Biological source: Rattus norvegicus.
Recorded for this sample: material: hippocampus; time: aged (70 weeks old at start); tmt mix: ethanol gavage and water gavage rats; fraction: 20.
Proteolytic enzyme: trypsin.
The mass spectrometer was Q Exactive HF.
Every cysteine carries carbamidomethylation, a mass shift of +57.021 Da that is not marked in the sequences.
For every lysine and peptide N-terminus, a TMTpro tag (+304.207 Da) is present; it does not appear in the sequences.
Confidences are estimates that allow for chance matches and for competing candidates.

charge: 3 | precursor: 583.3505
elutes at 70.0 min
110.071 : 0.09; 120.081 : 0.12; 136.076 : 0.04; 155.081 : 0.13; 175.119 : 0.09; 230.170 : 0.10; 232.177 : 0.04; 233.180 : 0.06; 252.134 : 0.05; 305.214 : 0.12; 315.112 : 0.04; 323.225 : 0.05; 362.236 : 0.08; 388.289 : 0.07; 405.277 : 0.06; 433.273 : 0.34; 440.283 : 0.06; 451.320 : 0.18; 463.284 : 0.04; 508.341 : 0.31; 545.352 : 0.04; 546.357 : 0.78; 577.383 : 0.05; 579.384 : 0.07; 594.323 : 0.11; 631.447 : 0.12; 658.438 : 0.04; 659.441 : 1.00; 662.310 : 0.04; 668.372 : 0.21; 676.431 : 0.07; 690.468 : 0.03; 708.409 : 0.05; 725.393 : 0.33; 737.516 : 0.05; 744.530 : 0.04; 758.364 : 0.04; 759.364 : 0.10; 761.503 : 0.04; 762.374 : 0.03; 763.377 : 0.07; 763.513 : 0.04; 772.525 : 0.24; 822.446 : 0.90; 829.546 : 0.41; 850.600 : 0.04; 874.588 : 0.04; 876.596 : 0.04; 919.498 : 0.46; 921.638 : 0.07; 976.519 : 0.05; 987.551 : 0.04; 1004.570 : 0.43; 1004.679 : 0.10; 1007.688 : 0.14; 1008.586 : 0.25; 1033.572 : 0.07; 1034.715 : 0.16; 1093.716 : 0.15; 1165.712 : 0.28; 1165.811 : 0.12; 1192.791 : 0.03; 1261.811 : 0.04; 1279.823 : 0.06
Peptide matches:
1) GALLLGPPGCGK (prob. 0.99)
Mods: only the fixed ones; Theoretical neutral mass: 1747.0312 Da; Intensity explained: 61%; Source protein: Mitochondrial inner membrane m-AAA protease component paraplegin (Spg7, Q7TT47); Location: 344-355; Neutral mass: 1747.030 Da
Interpreted peaks:
110.071 : 0.09 <unknown>; 120.081 : 0.12 <unknown>; 136.076 : 0.04 <unknown>; 155.081 : 0.13 <GP internal>; 175.119 : 0.09 <unknown>; 230.170 : 0.10 <unknown>; 232.177 : 0.04 <unknown>; 233.180 : 0.06 <unknown>; 252.134 : 0.05 <GPP internal>; 305.214 : 0.12 <intact tag>; 315.112 : 0.04 <PGC internal>; 323.225 : 0.05 <unknown>; 362.236 : 0.08 <b1>; 388.289 : 0.07 <unknown>; 405.277 : 0.06 <a2>; 433.273 : 0.34 <b2>; 440.283 : 0.06 <unknown>; 451.320 : 0.18 <y1>; 463.284 : 0.04 <unknown>; 508.341 : 0.31 <y2>; 545.352 : 0.04 <unknown>; 546.357 : 0.78 <b3>; 577.383 : 0.05 <unknown>; 579.384 : 0.07 <unknown>; 594.323 : 0.11 <unknown>; 631.447 : 0.12 <a4>; 658.438 : 0.04 <unknown>; 659.441 : 1.00 <b4>; 662.310 : 0.04 <unknown>; 668.372 : 0.21 <y3>; 676.431 : 0.07 <unknown>; 690.468 : 0.03 <unknown>; 708.409 : 0.05 <unknown>; 725.393 : 0.33 <y4>; 737.516 : 0.05 <unknown>; 744.530 : 0.04 <a5>; 758.364 : 0.04 <unknown>; 759.364 : 0.10 <unknown>; 761.503 : 0.04 <unknown>; 762.374 : 0.03 <unknown>; 763.377 : 0.07 <unknown>; 763.513 : 0.04 <unknown>; 772.525 : 0.24 <b5>; 822.446 : 0.90 <y5>; 829.546 : 0.41 <b6>; 850.600 : 0.04 <unknown>; 874.588 : 0.04 <unknown>; 876.596 : 0.04 <unknown>; 919.498 : 0.46 <y6>; 921.638 : 0.07 <unknown>; 976.519 : 0.05 <y7>; 987.551 : 0.04 <unknown>; 1004.570 : 0.43 <unknown>; 1004.679 : 0.10 <unknown>; 1007.688 : 0.14 <unknown>; 1008.586 : 0.25 <unknown>; 1033.572 : 0.07 <unknown>; 1034.715 : 0.16 <unknown>; 1093.716 : 0.15 <unknown>; 1165.712 : 0.28 <unknown>; 1165.811 : 0.12 <unknown>; 1192.791 : 0.03 <unknown>; 1261.811 : 0.04 <unknown>; 1279.823 : 0.06 <unknown>